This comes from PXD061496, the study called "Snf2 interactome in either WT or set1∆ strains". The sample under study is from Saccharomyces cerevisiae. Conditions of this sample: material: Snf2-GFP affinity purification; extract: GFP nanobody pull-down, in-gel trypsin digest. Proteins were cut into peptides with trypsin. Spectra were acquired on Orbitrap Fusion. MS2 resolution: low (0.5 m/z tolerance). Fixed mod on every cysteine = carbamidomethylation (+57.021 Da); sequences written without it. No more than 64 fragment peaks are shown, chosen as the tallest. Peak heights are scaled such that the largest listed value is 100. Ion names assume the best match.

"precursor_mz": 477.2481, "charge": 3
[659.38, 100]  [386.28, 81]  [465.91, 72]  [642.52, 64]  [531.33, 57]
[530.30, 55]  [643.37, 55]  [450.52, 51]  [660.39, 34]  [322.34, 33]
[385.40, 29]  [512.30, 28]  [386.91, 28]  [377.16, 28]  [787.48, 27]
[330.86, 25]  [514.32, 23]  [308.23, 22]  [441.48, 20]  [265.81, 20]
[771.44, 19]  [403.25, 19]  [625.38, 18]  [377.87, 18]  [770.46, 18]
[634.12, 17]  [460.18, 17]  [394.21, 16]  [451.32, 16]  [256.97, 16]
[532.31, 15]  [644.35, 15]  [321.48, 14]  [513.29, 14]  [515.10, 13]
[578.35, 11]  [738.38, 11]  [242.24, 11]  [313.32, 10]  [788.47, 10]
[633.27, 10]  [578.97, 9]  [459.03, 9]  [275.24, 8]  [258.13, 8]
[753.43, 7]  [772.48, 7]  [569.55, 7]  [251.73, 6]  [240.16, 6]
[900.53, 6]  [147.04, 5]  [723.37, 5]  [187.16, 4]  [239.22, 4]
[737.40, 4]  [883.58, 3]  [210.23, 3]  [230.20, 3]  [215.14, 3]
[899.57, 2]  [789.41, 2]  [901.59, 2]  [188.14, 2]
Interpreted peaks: 147.04 [y1 +K] | 275.24 [y2 +Q] | 403.25 [y3 +Q] | 531.33 [y4 +Q] | 659.38 [y5 +Q] | 787.48 [y6 +Q] | 394.21 [y6²⁺] | 900.53 [y7 +I] | 530.30 [b4] | 265.81 [b4²⁺] | 322.34 [b5²⁺ +I] | 771.44 [b6 +Q] | 899.57 [b7 +Q] | 450.52 [b7²⁺] | 578.35 [b9²⁺ +QQ] | 642.52 [b10²⁺ +Q] | 770.46 [y6-NH3] | 883.58 [y7-NH3] | 512.30 [b4-H2O] | 625.38 [b5-H2O] | 313.32 [b5-H2O²⁺] | 753.43 [b6-H2O] | 441.48 [b7-H2O²⁺] | 514.32 [b8²⁺ or y4-NH3] | 633.27 [y10²⁺ or b10-H2O²⁺] | 532.31 [y4 13C] | 660.39 [y5 13C] | 772.48 [b6 13C] | 788.47 [y6 13C] | 901.59 [y7 13C]
Sequence: [+27.9949]-HHVQIQQQQQK
Est. probability: 90%
PTMs: formylation on the N-terminus
Formula: C60H96N22O19
Theoretical neutral mass: 1428.7222 Da
Mass error: +0.2 ppm
Share of listed intensity explained: 55%
Cleavages seen: 7 of 10
Source protein: SWI/SNF chromatin-remodeling complex subunit SNF5 (SNF5, P18480)
Location: 213-223
Neutral mass: 1428.722 Da